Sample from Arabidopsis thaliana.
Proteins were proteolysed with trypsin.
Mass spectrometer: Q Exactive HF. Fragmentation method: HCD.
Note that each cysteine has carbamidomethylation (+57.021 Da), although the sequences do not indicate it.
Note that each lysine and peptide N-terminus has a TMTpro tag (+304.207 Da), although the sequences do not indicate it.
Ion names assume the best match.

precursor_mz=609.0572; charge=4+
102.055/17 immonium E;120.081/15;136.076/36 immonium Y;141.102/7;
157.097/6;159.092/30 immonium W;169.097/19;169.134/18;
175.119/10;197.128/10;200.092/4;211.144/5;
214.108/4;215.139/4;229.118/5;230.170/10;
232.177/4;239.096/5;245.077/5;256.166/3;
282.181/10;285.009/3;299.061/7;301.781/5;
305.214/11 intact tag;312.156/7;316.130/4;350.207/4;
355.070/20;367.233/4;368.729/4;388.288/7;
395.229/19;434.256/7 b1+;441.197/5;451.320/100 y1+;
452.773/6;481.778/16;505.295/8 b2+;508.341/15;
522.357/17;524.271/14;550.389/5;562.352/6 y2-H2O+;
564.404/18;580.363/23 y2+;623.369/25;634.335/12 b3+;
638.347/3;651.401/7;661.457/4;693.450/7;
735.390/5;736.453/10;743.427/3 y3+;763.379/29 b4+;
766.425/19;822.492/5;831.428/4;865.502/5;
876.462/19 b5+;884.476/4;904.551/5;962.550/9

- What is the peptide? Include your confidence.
  EAEELWEQAADNYEK
Assignment confidence: 99%

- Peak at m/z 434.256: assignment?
  m/z 434.256 is labelled b1+, which refers to the first residue (E), charge 1+.

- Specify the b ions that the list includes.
  b1, b2, b3, b4 and b5.

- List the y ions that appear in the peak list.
  y1, y2 and y3.